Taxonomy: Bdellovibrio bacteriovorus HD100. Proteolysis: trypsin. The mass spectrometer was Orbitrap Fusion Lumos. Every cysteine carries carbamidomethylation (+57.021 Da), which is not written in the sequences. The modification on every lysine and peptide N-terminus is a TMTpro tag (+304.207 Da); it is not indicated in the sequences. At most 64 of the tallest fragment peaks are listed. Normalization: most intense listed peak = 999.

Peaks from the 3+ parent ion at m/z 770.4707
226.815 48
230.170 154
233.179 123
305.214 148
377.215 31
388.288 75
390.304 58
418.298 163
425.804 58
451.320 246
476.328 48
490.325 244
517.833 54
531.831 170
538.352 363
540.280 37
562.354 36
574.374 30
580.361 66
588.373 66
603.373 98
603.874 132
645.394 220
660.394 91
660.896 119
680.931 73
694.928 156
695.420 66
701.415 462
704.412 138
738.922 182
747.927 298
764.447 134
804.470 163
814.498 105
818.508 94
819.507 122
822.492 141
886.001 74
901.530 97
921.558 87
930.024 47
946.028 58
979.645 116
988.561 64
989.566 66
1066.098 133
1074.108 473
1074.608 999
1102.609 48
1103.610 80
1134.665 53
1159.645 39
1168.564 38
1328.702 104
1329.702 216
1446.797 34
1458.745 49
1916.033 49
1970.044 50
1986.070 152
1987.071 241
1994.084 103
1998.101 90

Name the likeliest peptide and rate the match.
KTSHINVVLEEK, probability 99%

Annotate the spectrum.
[(305.214, "intact tag"), (451.320, "y1"), (531.831, "b4^2"), (562.354, "y2-H2O"), (580.361, "y2"), (588.373, "b5^2"), (645.394, "b6^2"), (694.928, "b7^2"), (822.492, "y4"), (921.558, "y5"), (1134.665, "y7")]
Likely also present: LKEPENSSIYSK, 3+, precursor 769.78. Ions: y2 538.352, y3 701.415, y4 814.498, y5 901.530, b3 979.645, y6 988.561, y7 1102.609, y9 1328.702